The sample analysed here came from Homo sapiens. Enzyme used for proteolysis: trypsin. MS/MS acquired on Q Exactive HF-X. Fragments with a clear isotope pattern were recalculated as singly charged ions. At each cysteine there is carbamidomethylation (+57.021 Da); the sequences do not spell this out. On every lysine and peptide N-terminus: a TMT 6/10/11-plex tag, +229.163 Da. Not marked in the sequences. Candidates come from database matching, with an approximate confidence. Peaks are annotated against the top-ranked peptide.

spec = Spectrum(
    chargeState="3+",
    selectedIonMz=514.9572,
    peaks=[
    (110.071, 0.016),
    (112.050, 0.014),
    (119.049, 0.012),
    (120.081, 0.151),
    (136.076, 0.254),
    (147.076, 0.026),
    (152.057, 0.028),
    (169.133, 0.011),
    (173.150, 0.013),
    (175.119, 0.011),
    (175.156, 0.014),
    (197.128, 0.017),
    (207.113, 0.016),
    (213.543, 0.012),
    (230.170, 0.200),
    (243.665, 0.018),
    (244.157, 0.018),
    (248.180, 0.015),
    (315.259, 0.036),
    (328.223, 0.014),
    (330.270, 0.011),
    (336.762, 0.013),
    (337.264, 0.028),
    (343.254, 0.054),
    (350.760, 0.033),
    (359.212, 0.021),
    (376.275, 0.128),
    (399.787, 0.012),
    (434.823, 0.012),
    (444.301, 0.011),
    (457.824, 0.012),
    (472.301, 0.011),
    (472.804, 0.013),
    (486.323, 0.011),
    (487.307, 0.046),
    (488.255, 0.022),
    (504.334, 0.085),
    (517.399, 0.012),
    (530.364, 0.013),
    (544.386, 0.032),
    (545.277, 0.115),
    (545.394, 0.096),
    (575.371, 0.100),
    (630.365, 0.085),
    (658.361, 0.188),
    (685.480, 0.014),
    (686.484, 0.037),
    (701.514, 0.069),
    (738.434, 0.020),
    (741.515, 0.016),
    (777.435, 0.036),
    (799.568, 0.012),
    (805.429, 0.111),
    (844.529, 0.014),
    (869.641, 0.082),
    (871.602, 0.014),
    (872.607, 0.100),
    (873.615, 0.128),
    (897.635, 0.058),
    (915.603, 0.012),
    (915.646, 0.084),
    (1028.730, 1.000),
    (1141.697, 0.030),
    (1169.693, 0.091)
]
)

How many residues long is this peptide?
Residue count: 9.

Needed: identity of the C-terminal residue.
Residue: lysine (K).

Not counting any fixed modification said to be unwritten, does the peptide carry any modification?
No, there is none to report.

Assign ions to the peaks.
376.275 -> y1, 504.334 -> y2, 575.371 -> y3, 738.434 -> y4, 359.212 -> b1, 488.255 -> b2, 545.277 -> b3, 658.361 -> b4, 805.429 -> b5, 486.323 -> y2-18, 487.307 -> y2-17, 244.157 -> y2-17^2, 630.365 -> a4, 777.435 -> a5, 120.081 -> F immonium, 136.076 -> Y immonium, 230.170 -> whole tag

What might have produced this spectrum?
EEGLFYAQK (confident, 99%)